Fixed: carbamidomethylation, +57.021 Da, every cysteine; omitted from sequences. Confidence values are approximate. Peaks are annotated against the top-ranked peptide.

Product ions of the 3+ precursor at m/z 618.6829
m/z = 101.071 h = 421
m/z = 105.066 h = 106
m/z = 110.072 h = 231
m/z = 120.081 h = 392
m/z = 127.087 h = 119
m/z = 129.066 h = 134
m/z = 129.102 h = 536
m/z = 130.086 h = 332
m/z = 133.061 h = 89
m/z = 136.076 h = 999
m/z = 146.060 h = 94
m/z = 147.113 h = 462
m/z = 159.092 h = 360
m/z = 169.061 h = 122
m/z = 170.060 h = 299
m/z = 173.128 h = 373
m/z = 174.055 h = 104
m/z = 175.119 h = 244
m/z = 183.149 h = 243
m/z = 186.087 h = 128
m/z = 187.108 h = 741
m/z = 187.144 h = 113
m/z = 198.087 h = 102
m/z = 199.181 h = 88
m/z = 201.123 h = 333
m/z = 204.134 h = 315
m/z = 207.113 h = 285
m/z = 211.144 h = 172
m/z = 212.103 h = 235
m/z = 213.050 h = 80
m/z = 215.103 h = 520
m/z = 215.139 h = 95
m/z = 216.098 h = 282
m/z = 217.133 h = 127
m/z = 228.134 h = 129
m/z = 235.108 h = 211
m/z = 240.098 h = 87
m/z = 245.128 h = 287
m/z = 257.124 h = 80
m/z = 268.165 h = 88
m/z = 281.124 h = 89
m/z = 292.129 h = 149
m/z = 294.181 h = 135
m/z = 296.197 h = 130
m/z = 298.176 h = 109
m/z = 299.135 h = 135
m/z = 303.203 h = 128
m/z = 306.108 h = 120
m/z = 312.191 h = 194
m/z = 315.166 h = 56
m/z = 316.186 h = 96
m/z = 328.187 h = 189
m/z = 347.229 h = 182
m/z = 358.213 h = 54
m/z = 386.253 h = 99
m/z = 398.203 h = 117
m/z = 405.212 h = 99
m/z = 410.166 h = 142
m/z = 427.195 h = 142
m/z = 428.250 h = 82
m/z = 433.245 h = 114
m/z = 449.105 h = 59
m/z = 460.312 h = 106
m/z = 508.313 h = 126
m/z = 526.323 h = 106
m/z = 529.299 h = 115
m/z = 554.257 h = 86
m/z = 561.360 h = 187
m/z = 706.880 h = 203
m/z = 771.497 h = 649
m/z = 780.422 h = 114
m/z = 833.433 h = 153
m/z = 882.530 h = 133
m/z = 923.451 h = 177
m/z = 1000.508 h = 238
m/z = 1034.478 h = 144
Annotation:
  147.113 y1+ +K
  347.229 y3+ +TV
  460.312 y4+ +I
  561.360 y5+ +T
  771.497 y7+ +PL
  386.253 y7++
  201.123 b2+ +LS
  428.250 b4+ +IN
  529.299 b5+ +T
  129.102 y1-H2O+
  130.086 y1-NH3+
  882.530 y8-NH3+
  296.197 b3-H2O+
  173.128 a2+
  281.124 internal PNS-H2O
  294.181 internal PLT-H2O
  298.176 internal TIT-H2O
  299.135 internal PNS
  312.191 internal PLT
  315.166 internal SIN
  316.186 internal TIT
  427.195 internal NTPN
  526.323 internal PLTIT
  101.071 imm(Q)
Suggested sequence: LSINTPNSQQPLTITVK
Conf.: 0.99
Chemical formula: C81H140N22O27
From protein: Complement C3 (C3, A0A9L0RG95)
Organism: Equus caballus
Neutral mass: 1853.027 Da

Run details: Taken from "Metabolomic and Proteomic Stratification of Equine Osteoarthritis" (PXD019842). Organism of origin: Equus caballus. Recorded for this sample: material: synovial fluid; extract: ProteoMiner depleted. The protease here was trypsin. Which instrument? Q Exactive.